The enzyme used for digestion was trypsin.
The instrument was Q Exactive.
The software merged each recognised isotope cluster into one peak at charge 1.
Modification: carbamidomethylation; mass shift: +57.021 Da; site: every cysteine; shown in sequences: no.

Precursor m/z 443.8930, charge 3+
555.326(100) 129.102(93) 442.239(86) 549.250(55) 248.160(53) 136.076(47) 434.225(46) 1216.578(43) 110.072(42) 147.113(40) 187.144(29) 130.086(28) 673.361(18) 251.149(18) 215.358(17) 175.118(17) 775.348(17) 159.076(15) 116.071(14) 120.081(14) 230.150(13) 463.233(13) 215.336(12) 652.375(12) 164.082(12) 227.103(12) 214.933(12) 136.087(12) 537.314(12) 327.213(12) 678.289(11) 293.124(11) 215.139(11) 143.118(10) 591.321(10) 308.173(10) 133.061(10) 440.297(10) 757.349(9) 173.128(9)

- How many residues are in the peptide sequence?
  12 residues long.

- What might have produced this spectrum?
  IGRIDPEDGETK
Probability correct: 99%
Alternative assignments: none close

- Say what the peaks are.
  y1 = 147.113, y2 = 248.160, y4 = 434.225, y5 = 549.250, y6 = 678.289, y7 = 775.348, y11 = 1216.578, b3 = 327.213, b4 = 440.297, b5 = 555.326, b6 = 652.375, y1-H2O = 129.102, y1-NH3 = 130.086, y2-H2O = 230.150, y2-NH3(2+) = 116.071, b5-H2O = 537.314, a2 = 143.118, int PE = 227.103, int GRID = 442.239

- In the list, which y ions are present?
  y1, y2, y4, y5, y6, y7 and y11.

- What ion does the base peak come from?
  m/z 555.326 is due to b5, that is, the first 5 residues (IGRID), charge 1+.

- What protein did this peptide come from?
  Immunoglobulin heavy variable 14-2 (Ighv14-2, A0A075B5R7), residues 67 to 78; number of other genes with the same peptide: 12.

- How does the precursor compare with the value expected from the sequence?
  Theoretical m/z 443.8930; mass error 0.0 ppm.